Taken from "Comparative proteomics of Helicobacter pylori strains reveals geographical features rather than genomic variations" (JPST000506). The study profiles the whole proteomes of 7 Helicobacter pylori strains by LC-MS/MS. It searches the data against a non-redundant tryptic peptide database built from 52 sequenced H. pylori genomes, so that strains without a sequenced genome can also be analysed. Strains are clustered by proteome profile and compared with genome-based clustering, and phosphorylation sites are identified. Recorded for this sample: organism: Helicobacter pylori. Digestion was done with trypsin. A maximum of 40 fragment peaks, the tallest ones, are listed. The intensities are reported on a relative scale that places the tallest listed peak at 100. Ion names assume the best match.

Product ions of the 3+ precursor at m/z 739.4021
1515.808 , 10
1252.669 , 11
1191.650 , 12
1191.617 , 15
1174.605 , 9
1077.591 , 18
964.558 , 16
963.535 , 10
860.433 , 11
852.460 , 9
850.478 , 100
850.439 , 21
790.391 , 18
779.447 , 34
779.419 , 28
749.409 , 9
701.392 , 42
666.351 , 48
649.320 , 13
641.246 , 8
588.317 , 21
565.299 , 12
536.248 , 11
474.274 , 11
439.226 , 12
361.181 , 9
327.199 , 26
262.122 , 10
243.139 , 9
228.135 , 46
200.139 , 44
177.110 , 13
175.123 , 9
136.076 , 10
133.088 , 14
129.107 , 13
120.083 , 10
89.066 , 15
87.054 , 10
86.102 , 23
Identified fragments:
- y4, 565.299
- y5, 666.351
- y6, 779.447
- y7, 850.478
- y9, 1077.591
- y10, 1191.650
- y13, 1515.808
- b2, 228.135
- b3, 327.199
- b4, 474.274
- b5, 588.317
- b6, 701.392
- y5-NH3, 649.320
- y10-NH3, 1174.605
- y13-H2O++, 749.409
- a2, 200.139
- int. NLPN, 439.226
- imm. N, 87.054
- imm. F, 120.083
- imm. Y, 136.076
Candidate peptides: {"[+57.0215]-VAVFNLPNLNNLAITNYIR": 0.35, "[+57.0215]-VAVFNLPNLNNLAITNYLR": 0.35}
Leucine and isoleucine cannot be told apart here.
Precursor neutral mass: 2215.184 Da